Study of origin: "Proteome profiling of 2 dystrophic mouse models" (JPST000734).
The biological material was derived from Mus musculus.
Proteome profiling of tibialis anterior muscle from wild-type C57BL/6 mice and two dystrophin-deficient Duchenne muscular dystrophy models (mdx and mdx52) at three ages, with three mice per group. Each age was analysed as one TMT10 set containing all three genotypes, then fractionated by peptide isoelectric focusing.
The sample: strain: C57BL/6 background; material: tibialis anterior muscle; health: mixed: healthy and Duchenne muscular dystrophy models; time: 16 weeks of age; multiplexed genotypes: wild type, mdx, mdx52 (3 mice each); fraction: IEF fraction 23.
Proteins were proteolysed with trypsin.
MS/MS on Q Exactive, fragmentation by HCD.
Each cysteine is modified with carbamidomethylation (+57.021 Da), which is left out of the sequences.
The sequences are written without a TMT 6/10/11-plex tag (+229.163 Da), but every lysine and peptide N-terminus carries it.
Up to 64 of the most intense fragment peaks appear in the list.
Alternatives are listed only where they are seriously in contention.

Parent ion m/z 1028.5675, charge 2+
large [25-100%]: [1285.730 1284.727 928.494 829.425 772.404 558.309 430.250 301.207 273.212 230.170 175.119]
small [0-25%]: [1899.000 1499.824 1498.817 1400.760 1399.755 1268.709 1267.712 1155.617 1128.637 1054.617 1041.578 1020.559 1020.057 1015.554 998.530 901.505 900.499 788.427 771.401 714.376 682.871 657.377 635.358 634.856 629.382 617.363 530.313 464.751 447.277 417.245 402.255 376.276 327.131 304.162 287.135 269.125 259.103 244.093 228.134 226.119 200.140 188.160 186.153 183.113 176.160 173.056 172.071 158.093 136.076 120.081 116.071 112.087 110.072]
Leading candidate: AEQVDGVINLGNSLIER
ID confidence: high, 99%
Precursor mass error: +2.0 ppm
Explained intensity: 87%
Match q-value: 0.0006
Protein match: Spectrin alpha chain, erythrocytic 1 (Spta1, P08032)
Position in protein: 1550-1566
Neutral mass: 2055.120 Da
Order taken from the database: G11-N12, S13-L14
Peak identities: 175.119 = y1, 304.162 = y2, 417.245 = y3, 617.363 = y5, 788.427 = y7, 901.505 = y8, 1015.554 = y9, 1128.637 = y10, 1284.727 = y12, 1399.755 = y13, 1498.817 = y14, 301.207 = b1, 430.250 = b2, 558.309 = b3, 657.377 = b4, 772.404 = b5, 829.425 = b6, 928.494 = b7, 1041.578 = b8, 1155.617 = b9, 1268.709 = b10, 158.093 = y1-NH3, 287.135 = y2-NH3, 714.376 = y6-NH3, 771.401 = y7-NH3, 998.530 = y9-NH3, 1267.712 = y12-NH3, 273.212 = a1, 402.255 = a2, 530.313 = a3, 629.382 = a4, 900.499 = a7, 1020.057 = prec-NH3++, 172.071 = GN internal, 173.056 = DG internal, 200.140 = QV-CO internal, 228.134 = QV internal, 259.103 = GNS internal, 112.087 = Imm-R-NH3, 230.170 = cleaved tag, 1020.559 = prec-NH3++ 13C, 1285.730 = y12 13C, 1400.760 = y13 13C, 1499.824 = y14 13C